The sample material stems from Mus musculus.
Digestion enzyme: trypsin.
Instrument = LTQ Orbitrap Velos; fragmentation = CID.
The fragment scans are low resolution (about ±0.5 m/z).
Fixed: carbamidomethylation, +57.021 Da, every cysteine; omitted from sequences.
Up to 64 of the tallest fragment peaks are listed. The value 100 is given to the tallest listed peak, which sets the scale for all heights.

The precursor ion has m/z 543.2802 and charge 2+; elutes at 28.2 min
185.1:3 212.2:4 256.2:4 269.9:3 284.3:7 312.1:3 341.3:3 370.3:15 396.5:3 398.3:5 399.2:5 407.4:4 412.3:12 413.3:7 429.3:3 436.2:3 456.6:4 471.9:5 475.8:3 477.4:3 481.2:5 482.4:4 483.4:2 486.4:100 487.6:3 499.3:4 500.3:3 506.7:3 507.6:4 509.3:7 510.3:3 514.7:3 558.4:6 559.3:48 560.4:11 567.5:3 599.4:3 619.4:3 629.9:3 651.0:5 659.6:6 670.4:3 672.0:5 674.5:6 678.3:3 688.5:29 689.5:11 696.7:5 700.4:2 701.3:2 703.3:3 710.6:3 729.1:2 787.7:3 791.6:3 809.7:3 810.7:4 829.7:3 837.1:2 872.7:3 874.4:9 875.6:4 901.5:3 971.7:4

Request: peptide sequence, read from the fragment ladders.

The precursor at m/z 543.2802, charge 2+, has a neutral mass of 1084.546 Da.

Start at 19.018 (water plus a proton) and follow the y series from the C-terminus:
y? 185.1: +166.1 = a stretch of undetermined residues
y? 412.3: +227.2 = a gap (could be A + R, or K/Q + V, or L/I + N, in either order)
y? 559.3: +147.0 = F
y? 688.5: +129.2 = E
y? 874.4: +185.9 = W
y? 971.7: +97.3 = P
MH+ minus the last y ion: 113.9 = possibly N, or G + G

Reading the b ions from the N-terminus, with a proton (1.007) as the start:
b? 212.2: +211.2 = a gap (could be N + P, in either order)
b? 398.3: +186.1 = W
b? 901.5: +503.2 = a stretch of undetermined residues
Last b ion to whole peptide (MH+, less water): 166.0 = a stretch of undetermined residues

Sequence with mass gaps: [113.9]PWEF[227.2][166.1].

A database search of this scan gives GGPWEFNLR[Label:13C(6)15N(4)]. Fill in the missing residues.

GG weighs 114.043, for the gap of 113.9.
NL weighs 227.127, for the gap of 227.2.
R[Label:13C(6)15N(4)] weighs 166.109, for the gap of 166.1.
The whole peptide comes to 1084.533 Da, against 1084.546 measured.

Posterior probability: 0.99
Peak identities: 185.1 = y1, 412.3 = y3, 559.3 = y4, 688.5 = y5, 874.4 = y6, 971.7 = y7, 486.4 = y7++, 212.2 = b3, 398.3 = b4, 901.5 = b8, 670.4 = y5-H2O, 509.3 = b5-H2O, 370.3 = a4, 510.3 = b5-H2O iso1, 560.4 = y4 iso1, 689.5 = y5 iso1